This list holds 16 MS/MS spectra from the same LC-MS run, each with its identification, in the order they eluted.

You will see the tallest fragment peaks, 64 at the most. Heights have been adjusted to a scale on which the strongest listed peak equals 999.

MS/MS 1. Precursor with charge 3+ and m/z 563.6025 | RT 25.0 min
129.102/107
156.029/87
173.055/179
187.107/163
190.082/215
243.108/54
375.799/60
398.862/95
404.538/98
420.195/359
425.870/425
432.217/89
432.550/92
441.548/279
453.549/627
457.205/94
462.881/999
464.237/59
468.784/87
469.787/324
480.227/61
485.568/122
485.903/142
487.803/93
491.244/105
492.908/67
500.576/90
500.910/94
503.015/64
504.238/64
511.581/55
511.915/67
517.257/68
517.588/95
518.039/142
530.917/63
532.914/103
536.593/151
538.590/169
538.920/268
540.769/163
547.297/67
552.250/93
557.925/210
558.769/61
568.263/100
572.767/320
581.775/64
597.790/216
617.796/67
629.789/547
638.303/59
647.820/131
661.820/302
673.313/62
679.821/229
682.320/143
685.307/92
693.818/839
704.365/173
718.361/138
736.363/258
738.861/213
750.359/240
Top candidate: RPSAYM[Oxidation]REHNQLNG
Conf.: 90%
Mass error: +0.5 ppm | Protein: Transmembrane glycoprotein NMB (GPNMB, Q14956)
What each peak is: y2 +NG at 190.082, y6 at 682.320, b8++ at 504.238, b9++ +H at 572.767, b10++ +N at 629.789, b11++ +Q at 693.818, b12++ +L at 750.359, y2-NH3 at 173.055, b11-NH3++ at 685.307, parent-NH3+++ at 557.925

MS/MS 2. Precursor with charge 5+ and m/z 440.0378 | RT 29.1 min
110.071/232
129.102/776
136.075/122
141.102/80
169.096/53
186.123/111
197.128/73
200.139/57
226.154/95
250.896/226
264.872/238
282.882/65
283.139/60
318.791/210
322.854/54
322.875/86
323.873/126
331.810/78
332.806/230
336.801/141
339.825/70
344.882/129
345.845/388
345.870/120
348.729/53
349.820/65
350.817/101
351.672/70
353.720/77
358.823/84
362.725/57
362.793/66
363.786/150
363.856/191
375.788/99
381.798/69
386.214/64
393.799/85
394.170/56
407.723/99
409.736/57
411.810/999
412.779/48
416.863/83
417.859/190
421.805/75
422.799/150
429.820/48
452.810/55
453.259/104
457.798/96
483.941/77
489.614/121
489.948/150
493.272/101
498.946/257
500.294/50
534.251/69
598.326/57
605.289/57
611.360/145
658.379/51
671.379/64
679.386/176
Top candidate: QRTPKIQVYSRHPAENGKS
Conf.: 90%
Mass error: -1.5 ppm | Protein: Beta-2-microglobulin (B2M, P61769)
What each peak is: y5 at 534.251, y6 +A at 605.289, y7++ +P at 351.672, b3 +QRT at 386.214, b5 +PK at 611.360, b6++ +I at 362.725, b11++ at 679.386, b11+++ at 453.259, b12+++ +H at 498.946, b6-H2O++ at 353.720, immonium H at 110.071, immonium Y at 136.075

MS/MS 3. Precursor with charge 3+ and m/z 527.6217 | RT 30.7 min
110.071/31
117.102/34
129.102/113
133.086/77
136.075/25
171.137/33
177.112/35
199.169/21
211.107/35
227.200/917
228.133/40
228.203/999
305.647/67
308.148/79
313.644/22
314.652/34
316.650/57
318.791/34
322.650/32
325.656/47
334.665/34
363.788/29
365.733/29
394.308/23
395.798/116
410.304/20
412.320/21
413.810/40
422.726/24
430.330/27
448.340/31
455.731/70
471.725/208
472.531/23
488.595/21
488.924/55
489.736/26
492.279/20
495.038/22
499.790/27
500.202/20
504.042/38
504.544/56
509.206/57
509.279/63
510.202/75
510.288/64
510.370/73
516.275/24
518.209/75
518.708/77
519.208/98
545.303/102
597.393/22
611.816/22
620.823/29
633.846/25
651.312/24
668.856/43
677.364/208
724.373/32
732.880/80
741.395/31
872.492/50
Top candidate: VQSGSHLAAREKANL
Conf.: 90%
Mass error: +0.1 ppm | Protein: Catalase (CAT, P04040)
What each peak is: y8 at 872.492, y12++ at 633.846, y13++ +S at 677.364, y14++ +Q at 741.395, b2 +VQ at 228.133, y13-NH3++ at 668.856, y14-NH3++ at 732.880, b2-NH3 at 211.107, immonium H at 110.071

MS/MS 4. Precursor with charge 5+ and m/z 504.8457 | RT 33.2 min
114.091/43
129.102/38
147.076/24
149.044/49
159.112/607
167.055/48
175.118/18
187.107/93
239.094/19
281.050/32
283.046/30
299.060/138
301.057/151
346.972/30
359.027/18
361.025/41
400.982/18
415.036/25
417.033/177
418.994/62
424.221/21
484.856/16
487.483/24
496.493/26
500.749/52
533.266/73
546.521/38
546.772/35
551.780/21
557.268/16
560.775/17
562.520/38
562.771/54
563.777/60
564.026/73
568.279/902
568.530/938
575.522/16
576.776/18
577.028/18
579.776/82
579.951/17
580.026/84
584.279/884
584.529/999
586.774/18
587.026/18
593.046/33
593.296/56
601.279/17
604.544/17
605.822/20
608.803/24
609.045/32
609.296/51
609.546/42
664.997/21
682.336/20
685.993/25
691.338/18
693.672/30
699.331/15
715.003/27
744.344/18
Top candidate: SVSSSSYRRM[Oxidation]FGGPGTASRPSSSR
Conf.: 90%
Mass error: -0.6 ppm | Protein: Vimentin (VIM, P08670)
What each peak is: y1 +R at 175.118, y5 at 533.266, y8++ +ASR at 424.221, y11++ +PGT at 551.780, y13++ +GG at 608.803, y14++ +F at 682.336, b2 +SV at 187.107, a2 at 159.112

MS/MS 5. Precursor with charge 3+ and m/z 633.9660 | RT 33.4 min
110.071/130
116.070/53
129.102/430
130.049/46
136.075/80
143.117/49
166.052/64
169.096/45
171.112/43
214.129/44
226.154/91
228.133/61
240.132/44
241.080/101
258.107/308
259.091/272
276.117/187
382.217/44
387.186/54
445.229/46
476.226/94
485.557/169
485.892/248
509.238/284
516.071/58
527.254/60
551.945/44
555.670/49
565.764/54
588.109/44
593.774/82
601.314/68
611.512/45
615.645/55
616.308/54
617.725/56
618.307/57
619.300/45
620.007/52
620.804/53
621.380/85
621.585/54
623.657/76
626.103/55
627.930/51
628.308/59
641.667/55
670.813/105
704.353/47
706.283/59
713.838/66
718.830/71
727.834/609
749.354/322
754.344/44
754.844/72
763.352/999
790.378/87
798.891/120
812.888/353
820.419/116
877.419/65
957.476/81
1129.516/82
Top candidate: GRPAPGFHHGDGPGNAVQE
Conf.: 99%
Mass error: -0.5 ppm | Protein: Far upstream element-binding protein 1 (FUBP1, Q96AE4)
What each peak is: y2 +QE at 276.117, b2 +GR at 214.129, b4 +PA at 382.217, b8 at 820.419, b9 +H at 957.476, b11 +GD at 1129.516, b12++ +G at 593.774, b14++ +PG at 670.813, b15++ +N at 727.834, b16++ +A at 763.352, b17++ +V at 812.888, y1-H2O at 130.049, y2-H2O at 258.107, y2-NH3 at 259.091, b15-H2O++ at 718.830, b16-NH3++ at 754.844, int. AV-CO at 143.117, int. PA at 169.096, int. AV at 171.112, int. VQ at 228.133, immonium H at 110.071

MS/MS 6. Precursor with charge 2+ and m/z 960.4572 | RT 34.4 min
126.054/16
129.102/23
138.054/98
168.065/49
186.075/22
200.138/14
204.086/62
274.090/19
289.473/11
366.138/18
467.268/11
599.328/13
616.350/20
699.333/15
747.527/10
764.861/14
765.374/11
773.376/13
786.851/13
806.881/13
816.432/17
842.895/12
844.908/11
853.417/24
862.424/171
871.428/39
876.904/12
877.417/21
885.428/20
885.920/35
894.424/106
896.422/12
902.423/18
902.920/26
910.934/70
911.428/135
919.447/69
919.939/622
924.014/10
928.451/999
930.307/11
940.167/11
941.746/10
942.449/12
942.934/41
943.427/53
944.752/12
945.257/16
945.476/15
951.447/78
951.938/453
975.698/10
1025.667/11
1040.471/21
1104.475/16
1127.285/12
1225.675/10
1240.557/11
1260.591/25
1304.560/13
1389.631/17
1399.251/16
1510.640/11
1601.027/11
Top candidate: QVM[Oxidation]REWEEAERQAKN
Conf.: 99%
Mass error: +2.2 ppm | Protein: Amyloid-beta precursor protein (APP, P05067)
What each peak is: y5 at 616.350, y7 +AE at 816.432, y8 +E at 945.476, y10 +WE at 1260.591, y11 +E at 1389.631, y12++ +R at 773.376, y14++ +VM[Oxidation] at 896.422, b8 at 1104.475, b10 +AE at 1304.560, b14++ at 894.424, y5-NH3 at 599.328, y8-NH3 at 928.451, y12-NH3++ at 764.861, b4-CH4SO at 467.268, b7-CH4SO at 911.428, b8-CH4SO at 1040.471, b10-CH4SO at 1240.557, b14-H2O++ at 885.428, b14-NH3++ at 885.920, a2 at 200.138, parent-H2O++ at 951.447, parent-NH3++ at 951.938

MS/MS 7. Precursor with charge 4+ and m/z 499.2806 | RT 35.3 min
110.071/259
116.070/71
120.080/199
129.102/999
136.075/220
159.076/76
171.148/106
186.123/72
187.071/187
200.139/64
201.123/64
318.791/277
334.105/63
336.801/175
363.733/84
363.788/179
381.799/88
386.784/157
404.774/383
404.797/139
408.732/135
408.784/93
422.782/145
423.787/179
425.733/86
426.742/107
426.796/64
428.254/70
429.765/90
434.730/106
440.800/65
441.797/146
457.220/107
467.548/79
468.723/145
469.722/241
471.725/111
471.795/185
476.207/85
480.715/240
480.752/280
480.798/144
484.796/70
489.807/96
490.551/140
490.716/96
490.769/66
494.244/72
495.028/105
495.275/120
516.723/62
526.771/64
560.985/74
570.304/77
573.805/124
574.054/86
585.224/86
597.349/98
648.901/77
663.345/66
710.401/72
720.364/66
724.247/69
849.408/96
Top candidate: GEKGKNIKIISKIENHEG
Conf.: 90%
Mass error: -1.2 ppm | Protein: Pyruvate kinase PKM (PKM, P14618)
What each peak is: y5 at 585.224, y8++ +SKI at 457.220, y10++ +II at 570.304, b2 +GE at 187.071, b8++ at 428.254, b9++ +I at 484.796, b12++ +ISK at 648.901, b16+++ at 597.349, a2 at 159.076, parent-NH3++++ at 495.028, immonium H at 110.071, parent-NH3++++ isotope at 495.275

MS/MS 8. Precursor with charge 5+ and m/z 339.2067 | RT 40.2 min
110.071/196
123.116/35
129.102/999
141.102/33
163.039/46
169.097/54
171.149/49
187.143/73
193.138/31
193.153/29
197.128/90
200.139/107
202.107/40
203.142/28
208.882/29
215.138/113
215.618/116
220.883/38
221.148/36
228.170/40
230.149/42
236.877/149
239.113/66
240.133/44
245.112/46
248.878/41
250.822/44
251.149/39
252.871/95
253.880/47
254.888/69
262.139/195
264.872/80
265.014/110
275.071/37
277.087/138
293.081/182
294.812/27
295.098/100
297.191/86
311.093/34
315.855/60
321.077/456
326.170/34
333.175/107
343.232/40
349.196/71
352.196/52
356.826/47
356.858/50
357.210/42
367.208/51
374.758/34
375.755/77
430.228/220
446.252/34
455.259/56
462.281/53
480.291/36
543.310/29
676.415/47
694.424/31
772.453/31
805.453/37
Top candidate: VVKEITIHTKLPAKD
Conf.: 90%
Mass error: -0.6 ppm | Protein: Podocalyxin (PODXL, O00592)
What each peak is: y2 +KD at 262.139, y3 +A at 333.175, y4 +P at 430.228, y4++ at 215.618, y5 +L at 543.310, y7 +TK at 772.453, y8++ +H at 455.259, y2-NH3 at 245.112, y8-H2O++ at 446.252, a2 at 171.149, immonium H at 110.071

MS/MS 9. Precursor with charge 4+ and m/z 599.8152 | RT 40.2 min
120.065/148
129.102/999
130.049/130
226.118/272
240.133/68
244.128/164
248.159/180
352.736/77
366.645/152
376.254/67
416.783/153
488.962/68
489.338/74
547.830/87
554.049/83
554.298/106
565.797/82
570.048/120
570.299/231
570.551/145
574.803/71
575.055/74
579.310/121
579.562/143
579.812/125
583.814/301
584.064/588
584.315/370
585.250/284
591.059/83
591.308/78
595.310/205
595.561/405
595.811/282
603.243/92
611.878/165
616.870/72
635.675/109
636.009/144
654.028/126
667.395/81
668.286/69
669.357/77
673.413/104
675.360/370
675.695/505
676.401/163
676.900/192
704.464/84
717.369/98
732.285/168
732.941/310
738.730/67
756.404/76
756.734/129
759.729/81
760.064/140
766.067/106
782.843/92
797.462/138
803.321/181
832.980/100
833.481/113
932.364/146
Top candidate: [Acetyl]-SDKPDM[Oxidation]AEIEKFDKSKLKKT
Conf.: 99%
Mass error: +0.5 ppm | Protein: Thymosin beta-4 (TMSB4X, P62328)
What each peak is: y1 +T at 120.065, y2 +K at 248.159, y3 +K at 376.254, y4 +L at 489.338, y6 +SK at 704.464, y6++ at 352.736, y7++ +K at 416.783, y9++ +FD at 547.830, y10++ +K at 611.878, y11++ +E at 676.401, y12++ +I at 732.941, y12+++ at 488.962, y13++ +E at 797.462, y14++ +A at 832.980, y17+++ +PDM[Oxidation] at 675.360, y19+++ +DK at 756.404, b1 +[Acetyl]-S at 130.049, b5 at 585.250, b6 +M[Oxidation] at 732.285, b6++ at 366.645, b7 +A at 803.321, b8 +E at 932.364, b13++ at 782.843, b19+++ at 759.729, y11-H2O++ at 667.395, b6-CH4SO at 668.286, parent-CH4SO++++ at 583.814, parent-H2O++++ at 595.310, parent-NH3++++ at 595.561, parent-CH4SO++++ isotope at 584.064, parent-CH4SO++++ 2nd isotope at 584.315, parent-NH3++++ isotope at 595.811, y17+++ isotope at 675.695, y11++ isotope at 676.900, y19+++ isotope at 756.734, b19+++ isotope at 760.064, y14++ isotope at 833.481

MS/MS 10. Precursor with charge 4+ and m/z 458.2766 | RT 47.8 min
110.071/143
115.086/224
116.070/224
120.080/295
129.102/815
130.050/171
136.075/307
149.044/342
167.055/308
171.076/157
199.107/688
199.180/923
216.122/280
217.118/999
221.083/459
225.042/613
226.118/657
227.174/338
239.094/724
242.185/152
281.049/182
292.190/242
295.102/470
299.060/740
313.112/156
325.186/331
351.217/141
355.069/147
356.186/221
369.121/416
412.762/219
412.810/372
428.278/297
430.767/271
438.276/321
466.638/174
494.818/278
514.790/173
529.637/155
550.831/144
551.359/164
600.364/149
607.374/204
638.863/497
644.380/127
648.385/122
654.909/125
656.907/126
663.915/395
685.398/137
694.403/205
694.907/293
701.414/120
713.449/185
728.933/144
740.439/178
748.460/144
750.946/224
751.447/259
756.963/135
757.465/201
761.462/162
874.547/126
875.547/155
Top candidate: LLVRYTKKVPQVSTPT
Conf.: 90%
Mass error: -0.1 ppm | Protein: Albumin (ALB, P02768)
What each peak is: y2 +PT at 217.118, b2 +LL at 227.174, b7 at 874.547, b7+++ at 292.190, b9++ +KV at 551.359, b11++ +PQ at 663.915, b12++ +V at 713.449, b13++ +S at 756.963, y2-H2O at 199.107, b11-H2O++ at 654.909, a2 at 199.180, int. VPQ at 325.186, immonium Y at 136.075, b13++ isotope at 757.465

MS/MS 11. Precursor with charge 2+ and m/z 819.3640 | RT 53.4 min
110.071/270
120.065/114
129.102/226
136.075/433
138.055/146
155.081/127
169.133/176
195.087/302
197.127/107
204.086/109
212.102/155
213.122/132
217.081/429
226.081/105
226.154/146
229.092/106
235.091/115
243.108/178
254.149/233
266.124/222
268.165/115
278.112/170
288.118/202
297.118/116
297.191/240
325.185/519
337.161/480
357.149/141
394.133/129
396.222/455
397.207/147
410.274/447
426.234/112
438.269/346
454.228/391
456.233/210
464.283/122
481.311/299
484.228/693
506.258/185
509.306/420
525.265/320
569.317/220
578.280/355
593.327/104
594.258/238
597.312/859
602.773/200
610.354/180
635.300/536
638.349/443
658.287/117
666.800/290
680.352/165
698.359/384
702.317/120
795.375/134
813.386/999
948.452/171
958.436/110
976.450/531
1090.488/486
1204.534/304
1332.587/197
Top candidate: HGAAFLTDYNNQADT
Conf.: 99%
Mass error: +1.0 ppm | Protein: Laminin subunit gamma-1 (LAMC1, P11047)
What each peak is: y1 +T at 120.065, y2 +D at 235.091, b2 +HG at 195.087, b3 +A at 266.124, b4 +A at 337.161, b5 +F at 484.228, b6 +L at 597.312, b7 +T at 698.359, b8 +D at 813.386, b9 +Y at 976.450, b10 +N at 1090.488, b11 +N at 1204.534, b11++ at 602.773, b12 +Q at 1332.587, b12++ at 666.800, b13++ +A at 702.317, y2-H2O at 217.081, y3-H2O at 288.118, b7-H2O at 680.352, b8-H2O at 795.375, b9-H2O at 958.436, b11-NH3++ at 594.258, b12-NH3++ at 658.287, a5 at 456.233, a6 at 569.317, a9 at 948.452, int. NN at 229.092, int. NQ at 243.108, int. YN at 278.112, int. NNQ at 357.149, immonium H at 110.071, immonium Y at 136.075

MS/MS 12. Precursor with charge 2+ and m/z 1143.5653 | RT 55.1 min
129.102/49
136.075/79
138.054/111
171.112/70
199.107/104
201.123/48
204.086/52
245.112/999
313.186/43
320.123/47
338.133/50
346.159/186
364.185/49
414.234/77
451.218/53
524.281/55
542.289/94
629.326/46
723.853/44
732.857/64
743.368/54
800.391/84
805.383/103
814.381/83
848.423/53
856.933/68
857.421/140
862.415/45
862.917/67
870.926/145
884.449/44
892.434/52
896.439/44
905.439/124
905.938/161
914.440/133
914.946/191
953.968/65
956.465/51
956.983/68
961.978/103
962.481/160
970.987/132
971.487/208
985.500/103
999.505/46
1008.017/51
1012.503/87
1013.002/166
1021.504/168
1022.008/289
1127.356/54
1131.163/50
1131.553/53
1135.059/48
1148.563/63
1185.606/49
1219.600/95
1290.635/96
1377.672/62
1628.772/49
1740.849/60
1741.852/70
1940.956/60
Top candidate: TPSKQSNNKYAASSYLSLTPE
Conf.: 99%
Mass error: -0.7 ppm
What each peak is: y2 +PE at 245.112, y3 +T at 346.159, b2 +TP at 199.107, b4 +SK at 414.234, b5 +Q at 542.289, b6 +S at 629.326, b7 +N at 743.368, b8 +N at 857.421, b9 +K at 985.500, b10 +Y at 1148.563, b11 +A at 1219.600, b12 +A at 1290.635, b13 +S at 1377.672, b14++ +S at 732.857, b15++ +Y at 814.381, b16 +L at 1740.849, b16++ at 870.926, b17++ +S at 914.440, b18 +L at 1940.956, b18++ at 970.987, b19++ +T at 1021.504, b5-H2O at 524.281, b10-NH3 at 1131.553, b14-H2O++ at 723.853, b15-H2O++ at 805.383, b16-NH3++ at 862.415, b17-H2O++ at 905.439, b17-NH3++ at 905.938, b18-H2O++ at 961.978, b18-NH3++ at 962.481, b19-H2O++ at 1012.503, b19-NH3++ at 1013.002, a2 at 171.112, parent-NH3++ at 1135.059, int. LS at 201.123, int. PSK at 313.186, int. SSY-H2O at 320.123, int. SSY at 338.133, int. SYL at 364.185, int. SSYL at 451.218, immonium Y at 136.075, b16-NH3++ isotope at 862.917, b17++ isotope at 914.946, b18++ isotope at 971.487, b19++ isotope at 1022.008, b16 isotope at 1741.852

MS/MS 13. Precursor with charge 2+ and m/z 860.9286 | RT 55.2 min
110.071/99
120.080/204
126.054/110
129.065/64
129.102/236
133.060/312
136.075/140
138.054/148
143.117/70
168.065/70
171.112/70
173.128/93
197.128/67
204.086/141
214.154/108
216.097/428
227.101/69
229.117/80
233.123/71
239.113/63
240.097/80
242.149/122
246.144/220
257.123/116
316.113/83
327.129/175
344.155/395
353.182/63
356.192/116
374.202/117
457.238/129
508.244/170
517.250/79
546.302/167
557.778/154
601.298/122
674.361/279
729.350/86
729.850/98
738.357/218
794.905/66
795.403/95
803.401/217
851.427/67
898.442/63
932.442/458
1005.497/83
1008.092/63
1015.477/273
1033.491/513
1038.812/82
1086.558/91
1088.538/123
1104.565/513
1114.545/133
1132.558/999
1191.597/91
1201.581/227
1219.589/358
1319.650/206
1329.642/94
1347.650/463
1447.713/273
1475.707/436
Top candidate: ERFLQEETVSQQIN
Conf.: 99%
Mass error: -0.1 ppm | Protein: Olfactomedin-like protein 2B (OLFML2B, Q68BL8)
What each peak is: y1 +N at 133.060, y2 +I at 246.144, y3 +Q at 374.202, b4 at 546.302, b5 +Q at 674.361, b6 +E at 803.401, b7 +E at 932.442, b8 +T at 1033.491, b8++ at 517.250, b9 +V at 1132.558, b10 +S at 1219.589, b11 +Q at 1347.650, b12 +Q at 1475.707, b12++ at 738.357, b13++ +I at 794.905, y2-NH3 at 229.117, y3-H2O at 356.192, b8-H2O at 1015.477, b8-H2O++ at 508.244, b9-H2O at 1114.545, b9-H2O++ at 557.778, b10-H2O at 1201.581, b10-H2O++ at 601.298, b11-H2O at 1329.642, b12-H2O++ at 729.350, b12-NH3++ at 729.850, a8 at 1005.497, a9 at 1104.565, a10 at 1191.597, a11 at 1319.650, a12 at 1447.713, int. LQ-CO at 214.154, int. SQ at 216.097, int. LQ at 242.149, int. QQ at 257.123, int. SQQ at 344.155, int. SQQI at 457.238, immonium F at 120.080, b13++ isotope at 795.403

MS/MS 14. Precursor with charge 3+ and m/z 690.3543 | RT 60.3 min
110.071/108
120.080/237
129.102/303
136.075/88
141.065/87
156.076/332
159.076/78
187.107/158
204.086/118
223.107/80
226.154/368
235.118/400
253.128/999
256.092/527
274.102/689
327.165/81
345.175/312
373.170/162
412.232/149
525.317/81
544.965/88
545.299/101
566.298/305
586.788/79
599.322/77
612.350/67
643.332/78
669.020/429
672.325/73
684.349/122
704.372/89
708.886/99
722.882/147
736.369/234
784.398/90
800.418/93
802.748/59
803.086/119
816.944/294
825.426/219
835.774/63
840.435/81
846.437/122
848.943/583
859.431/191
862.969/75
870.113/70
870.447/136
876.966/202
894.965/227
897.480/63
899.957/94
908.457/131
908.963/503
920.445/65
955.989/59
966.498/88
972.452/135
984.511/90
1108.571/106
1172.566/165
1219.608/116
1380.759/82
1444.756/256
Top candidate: GTDVPKWISIM[Oxidation]TERSVPH
Conf.: 99%
Mass error: -0.0 ppm
What each peak is: y1 +H at 156.076, y2 +P at 253.128, y7 at 825.426, y8 +M[Oxidation] at 972.452, y10 +SI at 1172.566, y10++ at 586.788, y11++ +I at 643.332, y12++ +W at 736.369, y13++ +K at 800.418, y14++ +P at 848.943, y15+++ +V at 599.322, y16++ +D at 955.989, b2 +GT at 159.076, b3 +D at 274.102, b4 +V at 373.170, b7 +PKW at 784.398, b8 +I at 897.480, b9 +S at 984.511, b15++ at 859.431, b16++ +V at 908.963, y2-H2O at 235.118, y8-CH4SO at 908.457, y10-CH4SO at 1108.571, y12-CH4SO++ at 704.372, y14-CH4SO++ at 816.944, y14-NH3++ at 840.435, b2-H2O at 141.065, b3-H2O at 256.092, b9-H2O at 966.498, b16-H2O++ at 899.957, a4 at 345.175, parent-CH4SO+++ at 669.020, parent-H2O+++ at 684.349, int. SV at 187.107, int. PK at 226.154, int. PKW at 412.232, int. PKWI at 525.317, int. PKWIS at 612.350, immonium H at 110.071

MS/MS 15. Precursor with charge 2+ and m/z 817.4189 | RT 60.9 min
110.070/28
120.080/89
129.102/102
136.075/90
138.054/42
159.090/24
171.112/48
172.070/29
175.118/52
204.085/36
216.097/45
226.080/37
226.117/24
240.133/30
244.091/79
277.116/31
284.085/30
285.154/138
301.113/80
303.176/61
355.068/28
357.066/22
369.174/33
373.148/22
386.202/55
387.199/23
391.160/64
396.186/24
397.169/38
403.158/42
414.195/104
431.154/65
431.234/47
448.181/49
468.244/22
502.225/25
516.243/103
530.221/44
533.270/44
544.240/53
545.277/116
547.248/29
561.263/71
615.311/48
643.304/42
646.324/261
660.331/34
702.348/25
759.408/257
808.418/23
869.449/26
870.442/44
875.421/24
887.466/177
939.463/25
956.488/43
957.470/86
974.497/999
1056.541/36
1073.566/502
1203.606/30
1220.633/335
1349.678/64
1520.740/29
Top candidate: LGNEFVSQLTNQQR
Conf.: 99%
Mass error: +0.8 ppm | Protein: Angiopoietin-2 (ANGPT2, O15123)
What each peak is: y1 +R at 175.118, y2 +Q at 303.176, y3 +Q at 431.234, y4 +N at 545.277, y5 +T at 646.324, y6 +L at 759.408, y7 +Q at 887.466, y8 +S at 974.497, y9 +V at 1073.566, y10 +F at 1220.633, y11 +E at 1349.678, y13 +GN at 1520.740, b2 +LG at 171.112, b3 +N at 285.154, b4 +E at 414.195, b5 +F at 561.263, b6 +V at 660.331, b8 +SQ at 875.421, b11 +LTN at 1203.606, y7-H2O at 869.449, y7-NH3 at 870.442, y8-H2O at 956.488, y8-NH3 at 957.470, y9-NH3 at 1056.541, b4-H2O at 396.186, b4-NH3 at 397.169, b5-NH3 at 544.240, b6-NH3 at 643.304, a4 at 386.202, a5 at 533.270, int. GN at 172.070, int. SQ at 216.097, int. NE-H2O at 226.080, int. NE at 244.091, int. EF at 277.116, int. GNE at 301.113, int. NEF-H2O at 373.148, int. NEF at 391.160, int. GNEF at 448.181, immonium F at 120.080

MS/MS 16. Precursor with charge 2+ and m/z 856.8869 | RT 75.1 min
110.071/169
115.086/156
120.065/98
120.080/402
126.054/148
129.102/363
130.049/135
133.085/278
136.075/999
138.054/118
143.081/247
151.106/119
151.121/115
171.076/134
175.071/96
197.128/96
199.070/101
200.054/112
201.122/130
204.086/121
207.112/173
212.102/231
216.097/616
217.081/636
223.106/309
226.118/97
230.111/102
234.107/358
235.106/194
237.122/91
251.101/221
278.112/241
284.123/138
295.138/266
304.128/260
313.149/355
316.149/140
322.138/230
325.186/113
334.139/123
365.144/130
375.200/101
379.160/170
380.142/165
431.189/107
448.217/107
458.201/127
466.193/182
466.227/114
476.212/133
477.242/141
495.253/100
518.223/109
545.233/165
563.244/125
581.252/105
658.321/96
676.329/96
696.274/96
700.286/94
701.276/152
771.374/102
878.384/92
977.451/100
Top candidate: AASTYSIDSVSFSYNT
Conf.: 90%
Mass error: +0.9 ppm | Protein: Lysosome-associated membrane glycoprotein 2 (LAMP2, P13473)
What each peak is: y1 +T at 120.065, y2 +N at 234.107, b2 +AA at 143.081, b3 +S at 230.111, b6 +TYS at 581.252, y2-H2O at 216.097, y2-NH3 at 217.081, y3-H2O at 379.160, y3-NH3 at 380.142, y4-H2O at 466.193, y6-H2O at 700.286, y6-NH3 at 701.276, b3-H2O at 212.102, b4-H2O at 313.149, b5-H2O at 476.212, b6-H2O at 563.244, b7-H2O at 676.329, b9-H2O at 878.384, b10-H2O at 977.451, a2 at 115.086, int. SI at 201.122, int. SF-CO at 207.112, int. YS-CO at 223.106, int. SF at 235.106, int. YS at 251.101, int. YN at 278.112, int. SFS-H2O at 304.128, int. SID at 316.149, int. SFS at 322.138, int. SYN at 365.144, immonium F at 120.080, immonium Y at 136.075

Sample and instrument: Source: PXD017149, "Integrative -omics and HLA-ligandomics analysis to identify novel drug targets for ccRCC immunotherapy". This one is from Homo sapiens. Sample conditions: material: tumor tissue; clinical group: clear cell renal cell carcinoma; extract: HLA class II peptides (Tü39 and L243 immunoprecipitation). Digestion: none; peptides measured without protease treatment. The fragmentation method was HCD, and the measurements were made on LTQ Orbitrap.